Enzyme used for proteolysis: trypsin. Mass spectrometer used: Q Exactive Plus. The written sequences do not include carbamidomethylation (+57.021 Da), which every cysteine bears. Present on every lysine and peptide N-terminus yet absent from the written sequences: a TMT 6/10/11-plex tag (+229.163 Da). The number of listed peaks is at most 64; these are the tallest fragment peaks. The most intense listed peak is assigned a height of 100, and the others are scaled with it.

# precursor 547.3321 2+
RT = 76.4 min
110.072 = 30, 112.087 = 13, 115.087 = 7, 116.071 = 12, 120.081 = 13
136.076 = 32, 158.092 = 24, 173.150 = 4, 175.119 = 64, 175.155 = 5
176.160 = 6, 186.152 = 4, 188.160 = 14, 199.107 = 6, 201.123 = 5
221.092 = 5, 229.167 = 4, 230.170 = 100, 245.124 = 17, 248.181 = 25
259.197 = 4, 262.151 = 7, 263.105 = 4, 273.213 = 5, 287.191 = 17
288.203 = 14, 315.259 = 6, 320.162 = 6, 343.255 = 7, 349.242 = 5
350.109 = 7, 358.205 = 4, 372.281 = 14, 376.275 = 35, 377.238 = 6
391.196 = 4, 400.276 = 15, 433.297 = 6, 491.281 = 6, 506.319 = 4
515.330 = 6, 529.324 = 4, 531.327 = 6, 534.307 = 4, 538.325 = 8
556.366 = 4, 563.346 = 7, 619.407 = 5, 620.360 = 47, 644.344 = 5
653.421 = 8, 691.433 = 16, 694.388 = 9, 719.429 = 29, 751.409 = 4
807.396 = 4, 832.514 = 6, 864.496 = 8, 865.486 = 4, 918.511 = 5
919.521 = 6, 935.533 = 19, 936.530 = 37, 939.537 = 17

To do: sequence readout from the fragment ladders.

Precursor at m/z 547.3321 and 2+, hence neutral mass 1092.650 Da.

y ions in order from the C-terminus, measured from water plus a proton (19.018):
y1 175.119: +156.101 = R
y2 262.151: +87.032 = S
y(n) 531.327: +269.176 = maybe L/I + R; order not shown
y(n) 694.388: +163.061 = Y
Delta (MH+ - last y): 399.27 = maybe A + V, or G + L/I, after taking off the terminal +229.16; order not shown

With a proton (1.007) as the starting point, the b ladder from the N-terminus reads:
b1 287.191: +286.184 = G with the terminal +229.16
b2 400.276: +113.085 = L/I
b4 620.360: +220.084 = maybe G + Y; order not shown
b5 719.429: +99.069 = V
b6 832.514: +113.085 = L/I
The last b ion falls 243.13 short of MH+ minus water, which corresponds to maybe R + S; order not shown

Joining the ladders at b 620.360 and y 531.327: 57.02 = G

Result: GIYGVISR, 1092.649 Da (calculated). Caveat: nothing in these steps tells L from I.

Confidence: confident
Annotated peaks: 112.09 immonium R-NH3, 136.08 immonium Y, 158.09 y1-NH3, 175.12 y1, 230.17 whole tag, 245.12 y2-NH3, 259.20 a1, 262.15 y2, 287.19 b1, 320.16 internal YGV, 358.21 y3-NH3, 372.28 a2, 400.28 b2, 531.33 y5, 538.33 p-H2O^2, 620.36 b4, 691.43 a5, 694.39 y6, 719.43 b5, 832.51 b6